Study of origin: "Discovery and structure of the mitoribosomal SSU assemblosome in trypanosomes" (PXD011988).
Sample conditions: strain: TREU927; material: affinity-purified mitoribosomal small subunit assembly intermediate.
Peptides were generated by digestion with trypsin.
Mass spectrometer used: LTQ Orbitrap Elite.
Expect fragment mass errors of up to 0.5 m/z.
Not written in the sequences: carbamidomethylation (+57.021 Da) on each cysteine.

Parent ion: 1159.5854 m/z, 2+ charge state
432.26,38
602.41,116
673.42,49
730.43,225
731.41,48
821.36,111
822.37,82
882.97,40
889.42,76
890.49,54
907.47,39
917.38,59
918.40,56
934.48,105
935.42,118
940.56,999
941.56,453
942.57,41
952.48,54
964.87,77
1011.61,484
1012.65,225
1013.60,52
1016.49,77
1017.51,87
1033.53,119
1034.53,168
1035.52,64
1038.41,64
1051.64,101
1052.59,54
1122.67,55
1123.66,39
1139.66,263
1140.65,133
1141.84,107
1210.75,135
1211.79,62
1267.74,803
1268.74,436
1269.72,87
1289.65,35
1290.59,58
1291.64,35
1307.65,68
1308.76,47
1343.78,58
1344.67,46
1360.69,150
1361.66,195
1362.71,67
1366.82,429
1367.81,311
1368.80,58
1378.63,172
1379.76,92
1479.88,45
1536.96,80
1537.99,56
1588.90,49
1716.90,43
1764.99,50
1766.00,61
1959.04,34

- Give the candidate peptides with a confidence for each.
  ENFYGGNGIVGAQAPLGAGLAWR, 0.99

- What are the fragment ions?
  432.26	y3+
602.41	y5+
673.42	y6+
730.43	y7+
731.41	y7+ M+1
821.36	b8-H2O+
882.97	y19++
934.48	b9-H2O+
935.42	b9-NH3+
940.56	y9+
941.56	y9+ M+1
952.48	b9+
1011.61	y10+
1012.65	y10+ M+1
1033.53	b10-H2O+
1034.53	b10-NH3+
1035.52	b10-NH3+ M+1
1051.64	b10+
1052.59	b10+ M+1
1122.67	y11-NH3+
1123.66	y11-NH3+ M+1
1139.66	y11+
1140.65	y11+ M+1
1210.75	y12+
1211.79	y12+ M+1
1267.74	y13+
1268.74	y13+ M+1
1289.65	b13-H2O+
1290.59	b13-NH3+
1291.64	b13-NH3+ M+1
1307.65	b13+
1308.76	b13+ M+1
1360.69	b14-H2O+
1361.66	b14-NH3+
1362.71	b14-NH3+ M+1
1366.82	y14+
1367.81	y14+ M+1
1378.63	b14+
1379.76	b14+ M+1
1479.88	y15+
1536.96	y16+
1537.99	y16+ M+1
1588.90	b16+
1716.90	b18+
1764.99	y19+
1766.00	y19+ M+1

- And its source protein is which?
  pyruvate dehydrogenase (acetyl-transferring) (Tb10.389.0890, Q388X3), residues 146 to 168.

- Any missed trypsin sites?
  Zero.

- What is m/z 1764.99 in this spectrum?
  m/z 1764.99 is identified as y19+, representing the last 19 residues (GGNGIVGAQAPLGAGLAWR), charge 1+.

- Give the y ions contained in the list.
  y3, y5, y6, y7, y9, y10, y11, y12, y13, y14, y15, y16 and y19.